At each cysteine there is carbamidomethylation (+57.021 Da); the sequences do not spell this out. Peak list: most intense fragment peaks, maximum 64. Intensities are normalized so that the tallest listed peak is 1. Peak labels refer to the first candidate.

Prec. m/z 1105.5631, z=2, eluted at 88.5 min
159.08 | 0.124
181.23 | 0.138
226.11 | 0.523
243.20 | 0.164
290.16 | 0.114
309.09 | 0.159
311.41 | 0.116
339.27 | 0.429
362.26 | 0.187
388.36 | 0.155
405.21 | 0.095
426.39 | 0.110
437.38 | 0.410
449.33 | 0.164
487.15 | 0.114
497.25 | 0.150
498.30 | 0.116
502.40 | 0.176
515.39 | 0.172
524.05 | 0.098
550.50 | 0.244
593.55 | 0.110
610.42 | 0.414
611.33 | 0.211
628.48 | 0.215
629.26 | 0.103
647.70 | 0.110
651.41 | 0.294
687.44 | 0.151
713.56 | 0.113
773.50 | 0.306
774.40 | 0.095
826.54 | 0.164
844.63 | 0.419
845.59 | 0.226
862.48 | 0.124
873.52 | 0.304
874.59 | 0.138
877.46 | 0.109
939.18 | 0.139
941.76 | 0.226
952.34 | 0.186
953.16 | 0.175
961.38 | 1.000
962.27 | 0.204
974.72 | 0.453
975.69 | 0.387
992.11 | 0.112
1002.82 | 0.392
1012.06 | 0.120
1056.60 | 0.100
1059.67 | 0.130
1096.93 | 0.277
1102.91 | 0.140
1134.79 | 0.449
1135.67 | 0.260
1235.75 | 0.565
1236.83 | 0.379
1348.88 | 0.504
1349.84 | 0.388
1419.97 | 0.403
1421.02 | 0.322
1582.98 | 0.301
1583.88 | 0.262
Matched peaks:
  362.26 y4
  449.33 y5 +S
  550.50 y6 +T
  651.41 y7 +T
  974.72 y10 +PLL
  1134.79 y11 +C
  1235.75 y12 +T
  1348.88 y13 +L
  1419.97 y14 +A
  1582.98 y15 +Y
  961.38 y18++ +PQL
  290.16 b3 +MGT
  515.39 b5 +PQ
  628.48 b6 +L
  862.48 b8 +YA
  952.34 y18-H2O++
  610.42 b6-H2O
  773.50 b7-H2O
  844.63 b8-H2O
  1059.67 b10-NH3
  1096.93 precursor-H2O++
  611.33 b6-H2O M+1
  774.40 b7-H2O M+1
  1135.67 y11 M+1
  1349.84 y13 M+1
  1421.02 y14 M+1
  1583.88 y15 M+1
Rank 1: MGTPQLYALTCPLLTTSSGAK, 99%
Monoisotopic mass: 2209.1123 Da | Error: -0.3 ppm | Matched intensity: 55% | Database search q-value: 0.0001 | Protein: Tyrosine--tRNA ligase (tyrS, A0AAX3W9T0) | Protein's organism: Methylorubrum extorquens

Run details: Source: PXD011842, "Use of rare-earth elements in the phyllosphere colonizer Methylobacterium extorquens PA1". This sample is of Methylorubrum extorquens PA1 origin. Conditions of this sample: strain: PA1; material: bacterial cells. Digestion: trypsin. Mass spectrometer: Orbitrap Fusion. Fragmentation method: HCD. Low-resolution MS/MS; allow 0.5 m/z on fragment masses.